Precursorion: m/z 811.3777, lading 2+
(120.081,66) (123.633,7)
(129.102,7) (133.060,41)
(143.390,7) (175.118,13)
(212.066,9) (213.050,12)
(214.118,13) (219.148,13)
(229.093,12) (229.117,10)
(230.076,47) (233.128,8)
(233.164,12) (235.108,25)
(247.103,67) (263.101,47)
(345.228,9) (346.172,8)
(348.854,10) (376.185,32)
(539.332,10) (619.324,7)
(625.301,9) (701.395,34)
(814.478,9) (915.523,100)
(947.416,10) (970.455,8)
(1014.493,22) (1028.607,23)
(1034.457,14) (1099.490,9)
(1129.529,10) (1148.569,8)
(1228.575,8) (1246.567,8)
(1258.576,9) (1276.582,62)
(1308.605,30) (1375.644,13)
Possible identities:
#1 FDLFEGTHSLEVNN	99%
Mods: none; Chemical formula: C72H104N18O25; Mass error: -0.7 ppm; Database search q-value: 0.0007; Protein: N-alpha-acetyltransferase 35, NatC auxiliary subunit (MAK10, Q02197); Location: 44-57; Organism: Saccharomyces cerevisiae; Precursor neutral mass: 1620.741 Da
Fragment assignments:
- y1 +N, 133.060
- y2 +N, 247.103
- y3 +V, 346.172
- y9, 970.455
- y10 +E, 1099.490
- y11 +F, 1246.567
- b2 +FD, 263.101
- b3 +L, 376.185
- b8, 947.416
- b9 +S, 1034.457
- b11 +LE, 1276.582
- b12 +V, 1375.644
- y2-H2O, 229.093
- y2-NH3, 230.076
- b10-H2O, 1129.529
- b11-H2O, 1258.576
- a2, 235.108
- internal-VN, 214.118
- internal-DL, 229.117
- imm. F, 120.081

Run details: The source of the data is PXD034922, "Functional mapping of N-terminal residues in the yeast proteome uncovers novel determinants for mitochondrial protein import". In terms of species, the sample is from Saccharomyces cerevisiae. Sample details: strain: BY4741; material: cells; genotype: MAK3-protein A tagged; treatment: bait Mak3p (NatC); extract: IgG affinity purification of translating ribosomes (sel-TRAP). Protease for the digest: trypsin. Mass spectrometer Q Exactive, fragmentation HCD.